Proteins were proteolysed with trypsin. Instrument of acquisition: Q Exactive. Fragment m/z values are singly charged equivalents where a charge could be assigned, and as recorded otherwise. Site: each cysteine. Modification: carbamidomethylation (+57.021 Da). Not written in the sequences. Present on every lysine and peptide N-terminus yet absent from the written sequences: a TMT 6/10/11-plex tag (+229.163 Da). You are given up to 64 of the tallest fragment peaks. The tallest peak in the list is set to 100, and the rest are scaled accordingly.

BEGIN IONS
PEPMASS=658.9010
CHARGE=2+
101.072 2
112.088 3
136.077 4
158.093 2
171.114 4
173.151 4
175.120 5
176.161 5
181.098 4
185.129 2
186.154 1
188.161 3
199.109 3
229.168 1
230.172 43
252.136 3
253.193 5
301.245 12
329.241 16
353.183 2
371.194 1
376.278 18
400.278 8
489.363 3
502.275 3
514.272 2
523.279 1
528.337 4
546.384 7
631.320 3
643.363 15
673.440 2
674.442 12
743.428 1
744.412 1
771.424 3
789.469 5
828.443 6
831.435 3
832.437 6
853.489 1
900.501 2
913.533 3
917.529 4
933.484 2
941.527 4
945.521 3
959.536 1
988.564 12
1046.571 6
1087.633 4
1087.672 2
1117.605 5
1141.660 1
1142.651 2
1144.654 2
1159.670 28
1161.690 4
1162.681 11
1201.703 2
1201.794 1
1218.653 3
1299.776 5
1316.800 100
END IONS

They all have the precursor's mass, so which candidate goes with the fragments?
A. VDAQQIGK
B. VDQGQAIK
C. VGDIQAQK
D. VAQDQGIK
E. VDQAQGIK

Candidate D: VAQDQGIK. A count of matched b and y ions gives 8 for A, 6 for B, 4 for C, 14 for D and 10 for E.

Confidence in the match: very strong
Fragment ions: imm Q = 101.072, cleaved tag = 230.172, a1 = 301.245, b1 = 329.241, y1 = 376.278, b2 = 400.278, y2 = 489.363, b3 = 528.337, y3 = 546.384, b4 = 643.363, y4 = 674.442, a5 = 743.428, b5 = 771.424, y5 = 789.469, b6 = 828.443, y6-17 = 900.501, a7 = 913.533, y6 = 917.529, b7 = 941.527, y7 = 988.564, precursor = 1316.800